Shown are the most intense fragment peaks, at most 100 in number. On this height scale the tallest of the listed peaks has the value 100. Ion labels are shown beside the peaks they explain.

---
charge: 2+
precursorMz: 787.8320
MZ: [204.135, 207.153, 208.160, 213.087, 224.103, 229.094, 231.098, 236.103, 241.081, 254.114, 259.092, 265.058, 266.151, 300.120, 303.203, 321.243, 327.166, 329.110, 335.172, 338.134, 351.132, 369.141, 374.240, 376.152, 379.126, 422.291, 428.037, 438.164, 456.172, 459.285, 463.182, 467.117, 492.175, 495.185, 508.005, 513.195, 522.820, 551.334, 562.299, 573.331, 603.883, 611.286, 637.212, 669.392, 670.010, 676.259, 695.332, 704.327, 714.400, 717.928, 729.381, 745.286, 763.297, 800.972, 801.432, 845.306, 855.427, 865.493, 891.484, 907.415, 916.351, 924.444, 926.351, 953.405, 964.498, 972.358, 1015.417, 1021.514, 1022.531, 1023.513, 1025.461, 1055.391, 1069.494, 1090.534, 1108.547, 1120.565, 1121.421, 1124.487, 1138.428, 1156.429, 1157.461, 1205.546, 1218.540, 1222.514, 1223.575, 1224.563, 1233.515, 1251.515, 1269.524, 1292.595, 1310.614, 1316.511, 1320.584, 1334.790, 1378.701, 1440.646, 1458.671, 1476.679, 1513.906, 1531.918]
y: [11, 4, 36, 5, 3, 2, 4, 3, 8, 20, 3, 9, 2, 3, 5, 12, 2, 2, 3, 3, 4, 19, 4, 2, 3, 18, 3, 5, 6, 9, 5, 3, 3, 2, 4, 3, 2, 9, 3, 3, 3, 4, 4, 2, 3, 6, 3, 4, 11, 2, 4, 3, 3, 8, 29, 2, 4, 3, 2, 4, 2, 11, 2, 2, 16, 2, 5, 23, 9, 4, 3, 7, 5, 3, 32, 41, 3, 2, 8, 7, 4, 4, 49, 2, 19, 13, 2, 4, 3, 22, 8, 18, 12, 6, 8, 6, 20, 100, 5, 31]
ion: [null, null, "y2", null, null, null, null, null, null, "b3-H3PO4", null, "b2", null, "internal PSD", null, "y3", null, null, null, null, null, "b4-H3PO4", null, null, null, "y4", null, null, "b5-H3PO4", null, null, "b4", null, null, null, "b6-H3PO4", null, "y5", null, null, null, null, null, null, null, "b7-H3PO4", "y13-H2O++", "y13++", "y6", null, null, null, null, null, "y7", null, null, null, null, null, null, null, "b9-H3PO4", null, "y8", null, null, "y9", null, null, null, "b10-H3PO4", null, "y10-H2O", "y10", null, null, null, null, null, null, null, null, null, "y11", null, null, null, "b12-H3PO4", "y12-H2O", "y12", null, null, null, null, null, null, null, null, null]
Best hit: S(ph)PSDSGYSYETIGK(+4)
Match confidence: 99%
Modified residues: phosphorylation on S1 and a SILAC label on K14 | Error: +0.5 ppm | Backbone bonds with an ion: 12 of 13 | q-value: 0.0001 | From protein: Microtubule-associated protein 1B (MAP1B, P46821) | Position in protein: 1915-1928 | Taxon: Homo sapiens | Order taken from the database: G13-K14

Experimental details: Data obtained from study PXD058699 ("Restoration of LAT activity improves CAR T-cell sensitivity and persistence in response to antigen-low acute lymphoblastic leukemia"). organism=Homo sapiens. The peptides come from proteins digested with trypsin. Instrument used: Q Exactive HF-X. Where isotope peaks gave a fragment's charge, it was converted to its singly charged m/z.